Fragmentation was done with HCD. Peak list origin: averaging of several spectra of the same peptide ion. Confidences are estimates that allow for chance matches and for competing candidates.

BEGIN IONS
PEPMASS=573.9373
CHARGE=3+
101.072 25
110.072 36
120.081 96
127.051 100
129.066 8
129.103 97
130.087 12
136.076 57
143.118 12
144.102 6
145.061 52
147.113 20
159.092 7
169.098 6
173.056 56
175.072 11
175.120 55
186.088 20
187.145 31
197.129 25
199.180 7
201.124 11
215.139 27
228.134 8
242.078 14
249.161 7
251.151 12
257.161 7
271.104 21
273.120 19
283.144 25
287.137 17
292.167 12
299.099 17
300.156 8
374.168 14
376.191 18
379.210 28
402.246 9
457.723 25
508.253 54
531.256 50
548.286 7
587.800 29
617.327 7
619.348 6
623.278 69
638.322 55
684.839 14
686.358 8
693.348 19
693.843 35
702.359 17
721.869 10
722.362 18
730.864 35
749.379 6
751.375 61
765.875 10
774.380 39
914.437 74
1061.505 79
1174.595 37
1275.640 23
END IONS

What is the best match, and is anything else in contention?
GDSGQTLFYKDEGFR, near certain

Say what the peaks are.
101.072 immonium Q, 120.081 immonium F, 136.076 immonium Y, 145.061 a2, 173.056 b2, 175.120 y1, 186.088 internal-GQ, 187.145 internal-TL-CO, 197.129 internal-TL-H2O, 215.139 internal-TL, 242.078 b3-H2O, 273.120 internal-SGQ, 287.137 internal-GQT, 292.167 internal-YK, 299.099 b4-H2O, 374.168 internal-SGQT, 376.191 y6++, 379.210 y3, 457.723 y7++, 508.253 y4, 531.256 y8++, 587.800 y9++, 623.278 y5, 638.322 y10++, 693.348 y11-H2O++, 693.843 y11-NH3++, 702.359 y11++, 730.864 y12++, 751.375 y6, 774.380 y13++, 914.437 y7, 1061.505 y8, 1174.595 y9, 1275.640 y10

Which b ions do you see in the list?
b2.

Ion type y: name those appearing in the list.
y1, y3, y4, y5, y6, y7, y8, y9, y10, y11, y12 and y13.

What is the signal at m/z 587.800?
The ion observed at m/z 587.800 is y9++. It represents the last 9 residues (LFYKDEGFR), charge 2+.